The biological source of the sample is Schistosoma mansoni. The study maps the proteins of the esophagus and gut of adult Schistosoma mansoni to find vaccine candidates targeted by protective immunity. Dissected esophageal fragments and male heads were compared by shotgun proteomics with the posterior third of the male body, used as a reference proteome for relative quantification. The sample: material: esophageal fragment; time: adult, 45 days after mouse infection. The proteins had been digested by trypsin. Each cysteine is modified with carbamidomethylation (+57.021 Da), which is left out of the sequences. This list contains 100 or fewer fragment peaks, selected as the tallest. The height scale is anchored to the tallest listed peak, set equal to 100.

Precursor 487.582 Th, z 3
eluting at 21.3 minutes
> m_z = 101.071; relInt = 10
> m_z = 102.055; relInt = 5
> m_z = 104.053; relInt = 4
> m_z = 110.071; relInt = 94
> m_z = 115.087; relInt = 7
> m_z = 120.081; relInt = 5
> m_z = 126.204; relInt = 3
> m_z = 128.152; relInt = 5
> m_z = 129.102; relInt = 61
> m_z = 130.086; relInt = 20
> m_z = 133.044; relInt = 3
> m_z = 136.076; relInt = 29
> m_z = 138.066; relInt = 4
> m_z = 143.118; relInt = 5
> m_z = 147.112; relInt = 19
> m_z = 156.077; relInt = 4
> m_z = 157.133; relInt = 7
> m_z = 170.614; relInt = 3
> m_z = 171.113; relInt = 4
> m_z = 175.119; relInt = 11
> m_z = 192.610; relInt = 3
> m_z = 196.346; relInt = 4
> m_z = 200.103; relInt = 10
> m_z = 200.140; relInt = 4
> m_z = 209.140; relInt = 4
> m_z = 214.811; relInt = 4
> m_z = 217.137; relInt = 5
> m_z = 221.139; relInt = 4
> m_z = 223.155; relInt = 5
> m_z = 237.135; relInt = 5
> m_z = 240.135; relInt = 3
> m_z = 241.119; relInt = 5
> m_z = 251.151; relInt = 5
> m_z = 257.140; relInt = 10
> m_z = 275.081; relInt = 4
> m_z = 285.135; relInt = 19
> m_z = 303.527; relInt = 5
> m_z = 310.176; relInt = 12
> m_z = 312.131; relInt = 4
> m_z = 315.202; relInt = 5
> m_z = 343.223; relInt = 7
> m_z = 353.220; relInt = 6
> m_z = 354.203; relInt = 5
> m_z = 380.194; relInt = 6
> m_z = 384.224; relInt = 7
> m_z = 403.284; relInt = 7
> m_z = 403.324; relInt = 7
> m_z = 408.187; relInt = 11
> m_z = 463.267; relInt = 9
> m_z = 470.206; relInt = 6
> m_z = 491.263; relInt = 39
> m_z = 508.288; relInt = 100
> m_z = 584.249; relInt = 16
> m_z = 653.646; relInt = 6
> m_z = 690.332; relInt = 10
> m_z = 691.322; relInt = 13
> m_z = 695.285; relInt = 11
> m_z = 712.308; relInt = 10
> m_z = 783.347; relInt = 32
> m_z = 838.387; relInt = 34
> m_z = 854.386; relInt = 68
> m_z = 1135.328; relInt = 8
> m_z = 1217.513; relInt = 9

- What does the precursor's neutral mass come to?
  1459.724 Da, where the mass equals 3 times (m/z − 1.00728).

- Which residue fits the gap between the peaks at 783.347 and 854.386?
  The observed gap, 71.039, agrees with the residue mass of alanine (A), 71.037.

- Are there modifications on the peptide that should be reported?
  None.

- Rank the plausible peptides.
  KEIHVAAQNCYK
Match confidence: 0.99

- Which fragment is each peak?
  147.11 y(1), 310.18 y(2), 470.21 y(3), 584.25 y(4), 712.31 y(5), 783.35 y(6), 854.39 y(7), 508.29 b(4), 129.10 y(1)-H2O, 130.09 y(1)-NH3, 695.29 y(5)-NH3, 240.14 b(2)-H2O, 241.12 b(2)-NH3, 353.22 b(3)-H2O, 354.20 b(3)-NH3, 491.26 b(4)-NH3, 143.12 VA-CO internal, 171.11 VA internal, 200.10 AQ internal, 209.14 HV-CO internal, 223.16 IH-CO internal, 237.14 HV internal, 251.15 IH internal, 275.08 NC internal, 380.19 EIH internal, 101.07 immonium Q, 102.06 immonium E, 110.07 immonium H, 133.04 immonium C(cam), 136.08 immonium Y

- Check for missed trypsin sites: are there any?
  The enzyme failed to cut after K1, giving a count of 1.